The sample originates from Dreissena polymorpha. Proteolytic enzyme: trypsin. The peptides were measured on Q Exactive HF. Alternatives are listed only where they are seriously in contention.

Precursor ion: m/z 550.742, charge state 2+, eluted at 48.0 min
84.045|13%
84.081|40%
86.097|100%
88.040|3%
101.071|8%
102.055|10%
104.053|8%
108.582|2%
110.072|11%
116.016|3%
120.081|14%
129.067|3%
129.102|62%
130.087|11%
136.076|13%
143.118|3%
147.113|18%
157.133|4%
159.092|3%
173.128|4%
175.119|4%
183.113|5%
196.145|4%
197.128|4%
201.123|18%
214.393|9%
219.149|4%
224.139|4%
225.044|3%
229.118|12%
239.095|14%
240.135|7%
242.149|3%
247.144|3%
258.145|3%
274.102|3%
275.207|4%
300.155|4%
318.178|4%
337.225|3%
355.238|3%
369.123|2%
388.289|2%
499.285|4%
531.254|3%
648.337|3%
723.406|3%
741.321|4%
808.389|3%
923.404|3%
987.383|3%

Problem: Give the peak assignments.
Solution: 84.05 (imm(E-18)) | 84.08 (imm(K-17)) | 86.10 (imm(L/I)) | 88.04 (imm(D)) | 102.06 (imm(E)) | 104.05 (imm(M)) | 120.08 (imm(F)) | 129.10 (y1-18) | 130.09 (y1-17) | 147.11 (y1) | 201.12 (a2) | 229.12 (b2) | 318.18 (y3) | 741.32 (y6) | 987.38 (y8)

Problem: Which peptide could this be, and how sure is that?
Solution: IDMEM[+15.9949]FNGK
Assignment confidence: 95%

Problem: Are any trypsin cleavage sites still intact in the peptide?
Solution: None were missed.